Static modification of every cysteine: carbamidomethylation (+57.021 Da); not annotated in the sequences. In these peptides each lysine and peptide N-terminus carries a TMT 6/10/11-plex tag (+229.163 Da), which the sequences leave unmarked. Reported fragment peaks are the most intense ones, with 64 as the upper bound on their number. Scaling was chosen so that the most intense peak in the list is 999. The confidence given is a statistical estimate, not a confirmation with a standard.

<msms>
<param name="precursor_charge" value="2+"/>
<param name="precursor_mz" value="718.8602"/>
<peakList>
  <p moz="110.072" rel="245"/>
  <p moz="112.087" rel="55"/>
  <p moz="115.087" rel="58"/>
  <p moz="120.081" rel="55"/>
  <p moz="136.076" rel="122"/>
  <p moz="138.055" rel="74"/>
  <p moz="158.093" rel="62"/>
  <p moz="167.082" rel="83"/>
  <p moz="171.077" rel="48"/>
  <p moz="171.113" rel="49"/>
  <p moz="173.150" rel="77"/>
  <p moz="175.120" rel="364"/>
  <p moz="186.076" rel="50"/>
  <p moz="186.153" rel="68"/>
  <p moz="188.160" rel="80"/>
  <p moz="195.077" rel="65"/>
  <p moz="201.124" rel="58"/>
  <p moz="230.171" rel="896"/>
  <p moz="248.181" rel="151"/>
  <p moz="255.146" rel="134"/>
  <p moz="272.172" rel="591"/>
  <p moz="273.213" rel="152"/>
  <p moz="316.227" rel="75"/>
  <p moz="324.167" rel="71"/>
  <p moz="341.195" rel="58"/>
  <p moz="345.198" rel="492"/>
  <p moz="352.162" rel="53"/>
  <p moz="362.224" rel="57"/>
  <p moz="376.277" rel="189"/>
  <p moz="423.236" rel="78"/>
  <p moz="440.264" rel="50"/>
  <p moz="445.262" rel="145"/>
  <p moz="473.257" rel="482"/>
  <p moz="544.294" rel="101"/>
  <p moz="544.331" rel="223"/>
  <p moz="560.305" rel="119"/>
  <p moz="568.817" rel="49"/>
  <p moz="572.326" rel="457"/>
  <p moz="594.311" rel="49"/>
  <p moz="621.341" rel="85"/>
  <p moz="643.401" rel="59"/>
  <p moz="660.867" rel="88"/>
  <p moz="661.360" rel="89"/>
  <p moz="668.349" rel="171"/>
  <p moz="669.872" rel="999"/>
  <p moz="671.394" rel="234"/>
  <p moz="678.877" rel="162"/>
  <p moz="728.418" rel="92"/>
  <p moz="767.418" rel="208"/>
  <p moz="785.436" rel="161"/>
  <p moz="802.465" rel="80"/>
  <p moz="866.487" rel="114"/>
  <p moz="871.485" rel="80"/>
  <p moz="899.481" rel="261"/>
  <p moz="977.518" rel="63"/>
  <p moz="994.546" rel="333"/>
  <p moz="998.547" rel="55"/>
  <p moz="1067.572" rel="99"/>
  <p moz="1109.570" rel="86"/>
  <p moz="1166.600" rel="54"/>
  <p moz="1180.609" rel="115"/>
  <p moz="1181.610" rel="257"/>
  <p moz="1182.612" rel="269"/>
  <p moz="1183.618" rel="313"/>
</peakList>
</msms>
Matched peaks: 112.087 immonium R-NH3 | 158.093 y1-NH3 | 175.120 y1 | 230.171 intact tag | 255.146 y2-NH3 | 272.172 y2 | 341.195 y3-H3PO4 | 345.198 b1 | 440.264 y4-H3PO4 | 445.262 a2 | 473.257 b2 | 544.331 a3 | 572.326 b3 | 643.401 a4 | 668.349 y7-H3PO4 | 669.872 precursor-H3PO4 2+ | 671.394 b4 | 728.418 b5 | 785.436 b6 | 866.487 y9-H3PO4 | 871.485 a7 | 899.481 b7 | 994.546 y10-H3PO4 | 998.547 b8 | 1067.572 b9-H3PO4
Best hit: DQVVGGNVS[Phospho]PR - 0.99
Mods: phosphorylation on S9
Error: +2.4 ppm
Cleavages seen: 10 of 10
Neutral mass: 1435.706 Da
Stretches of unproven order: none

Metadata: The origin of the sample is Mus musculus. Recorded for this sample: strain: C57BL/6J; material: pancreatic islets.